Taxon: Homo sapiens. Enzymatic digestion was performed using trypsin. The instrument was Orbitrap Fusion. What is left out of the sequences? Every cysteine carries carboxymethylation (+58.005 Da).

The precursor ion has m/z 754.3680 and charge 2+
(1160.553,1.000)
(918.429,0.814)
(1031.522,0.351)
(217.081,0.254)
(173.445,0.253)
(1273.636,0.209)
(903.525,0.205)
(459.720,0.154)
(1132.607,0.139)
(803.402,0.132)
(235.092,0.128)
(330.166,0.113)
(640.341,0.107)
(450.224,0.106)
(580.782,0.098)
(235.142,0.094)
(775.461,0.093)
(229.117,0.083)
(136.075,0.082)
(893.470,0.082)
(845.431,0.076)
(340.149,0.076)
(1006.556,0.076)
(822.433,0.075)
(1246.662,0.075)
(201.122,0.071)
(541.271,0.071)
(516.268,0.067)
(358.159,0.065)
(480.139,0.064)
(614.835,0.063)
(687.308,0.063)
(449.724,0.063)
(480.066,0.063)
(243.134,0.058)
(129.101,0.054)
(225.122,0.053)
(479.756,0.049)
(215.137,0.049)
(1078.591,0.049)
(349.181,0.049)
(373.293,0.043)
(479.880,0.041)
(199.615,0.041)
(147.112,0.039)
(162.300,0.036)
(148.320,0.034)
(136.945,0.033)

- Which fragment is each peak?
  235.092 (y2+ +DT); 541.271 (b5+); 640.341 (b6+ +V); 803.402 (b7+ +Y); 918.429 (b8+ +D); 459.720 (b8++); 1031.522 (b9+ +I); 1160.553 (b10+ +E); 580.782 (b10++); 1273.636 (b11+ +I); 217.081 (y2-H2O+); 330.166 (y3-H2O+); 201.122 (int EV-CO); 215.137 (int IE-CO); 225.122 (int IE-H2O); 229.117 (int EV); 243.134 (int IE); 340.149 (int DIE-H2O); 358.159 (int DIE); 136.075 (Y immonium)

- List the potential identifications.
  RPTGEVYDIEIDT
Confidence in the match: 0.99
Other contenders: nothing close

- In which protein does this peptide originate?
  Alpha-2-HS-glycoprotein (AHSG, P12763, Bos taurus), residues 72 to 84.

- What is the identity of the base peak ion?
  The ion at m/z 1160.553 is b10+, corresponding to the first 10 residues (RPTGEVYDIE), charge 1+.